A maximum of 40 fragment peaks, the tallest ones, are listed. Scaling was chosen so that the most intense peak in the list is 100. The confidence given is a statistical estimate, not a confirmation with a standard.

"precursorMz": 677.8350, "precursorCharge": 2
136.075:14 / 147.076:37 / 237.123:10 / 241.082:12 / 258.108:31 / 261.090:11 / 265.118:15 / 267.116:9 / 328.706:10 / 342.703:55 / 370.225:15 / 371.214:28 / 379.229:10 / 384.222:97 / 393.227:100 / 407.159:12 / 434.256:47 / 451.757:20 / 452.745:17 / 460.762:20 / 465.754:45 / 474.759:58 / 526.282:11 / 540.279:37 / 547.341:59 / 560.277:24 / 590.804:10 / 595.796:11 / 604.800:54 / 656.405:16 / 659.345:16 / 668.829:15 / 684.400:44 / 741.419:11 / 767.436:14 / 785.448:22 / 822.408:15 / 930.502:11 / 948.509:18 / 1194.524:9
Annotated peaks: 147.076 [y1], 407.159 [y3], 434.256 [b1], 547.341 [b2], 684.400 [b3], 785.448 [b4], 393.227 [b4 2+], 948.509 [b5], 474.759 [b5 2+], 540.279 [b6 2+], 604.800 [b7 2+], 258.108 [y2-H2O], 767.436 [b4-H2O], 384.222 [b4-H2O 2+], 930.502 [b5-H2O], 465.754 [b5-H2O 2+], 595.796 [b7-H2O 2+], 656.405 [a3], 668.829 [parent-H2O 2+], 237.123 [TY-CO internal], 261.090 [ME internal], 265.118 [TY internal], 136.075 [imm(Y)]
Candidate: (+304.21)-EIHTYMEQ (near certain)
Mods: a TMTpro tag on the N-terminus | Theoretical neutral mass: 1353.6559 Da | Precursor mass error: -0.4 ppm | Intensity explained: 73% | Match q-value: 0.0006 | Neutral mass: 1353.655 Da | Peptide ends: one end was not made by the enzyme | Order not shown by the fragments: none

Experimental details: The biological source of the sample is Mus musculus. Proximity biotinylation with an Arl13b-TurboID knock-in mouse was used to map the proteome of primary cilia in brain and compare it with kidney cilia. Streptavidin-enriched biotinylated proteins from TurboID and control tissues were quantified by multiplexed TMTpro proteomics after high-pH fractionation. Sample conditions: extract: streptavidin-enriched biotinylated proteins; fraction: fraction 2. The protease used was trypsin. Fragmentation used: HCD.